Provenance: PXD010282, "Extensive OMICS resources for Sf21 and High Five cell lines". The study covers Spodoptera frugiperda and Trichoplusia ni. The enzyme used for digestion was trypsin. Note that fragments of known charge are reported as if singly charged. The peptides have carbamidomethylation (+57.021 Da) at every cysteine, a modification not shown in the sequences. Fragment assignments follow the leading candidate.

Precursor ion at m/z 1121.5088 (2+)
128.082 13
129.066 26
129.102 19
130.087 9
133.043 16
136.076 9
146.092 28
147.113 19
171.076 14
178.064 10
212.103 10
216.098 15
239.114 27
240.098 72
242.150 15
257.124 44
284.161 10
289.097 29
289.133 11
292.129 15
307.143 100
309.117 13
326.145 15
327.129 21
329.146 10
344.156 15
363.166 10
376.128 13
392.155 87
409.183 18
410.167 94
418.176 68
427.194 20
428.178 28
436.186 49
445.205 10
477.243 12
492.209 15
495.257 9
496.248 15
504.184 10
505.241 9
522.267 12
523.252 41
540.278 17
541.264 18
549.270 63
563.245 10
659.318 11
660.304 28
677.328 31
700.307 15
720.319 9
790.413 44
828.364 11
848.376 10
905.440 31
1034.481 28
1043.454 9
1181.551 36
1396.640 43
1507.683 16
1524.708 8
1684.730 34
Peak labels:
129.102  y1-H2O
130.087  y1-NH3
133.043  imm C(cam)
147.113  y1
216.098  internal QS
239.114  b2-H2O
240.098  b2-NH3
242.150  internal LQ
257.124  b2
289.097  internal CQ
289.133  y2-H2O
307.143  y2
326.145  b3-H2O
327.129  b3-NH3
344.156  b3
363.166  internal SQF
376.128  internal CQS
418.176  y3-H2O
427.194  b4-H2O
428.178  b4-NH3
436.186  y3
445.205  b4
492.209  internal SQFE
504.184  internal CQSQ
540.278  b5-H2O
541.264  b5-NH3
549.270  y4
659.318  y5-H2O
660.304  y5-NH3
677.328  y5
700.307  b6-H2O
790.413  y6
828.364  b7-H2O
905.440  y7
1034.481  y8
1043.454  b9-H2O
1181.551  y9
1396.640  y11
1507.683  y12-NH3
1524.708  y12
1684.730  y13
Sequence: QQSTICQSQFEDLQIECK (confidence 0.99)
Calculated mass: 2241.0042 Da
Error: -0.5 ppm
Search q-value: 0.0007
Order not shown by the fragments: S8-Q9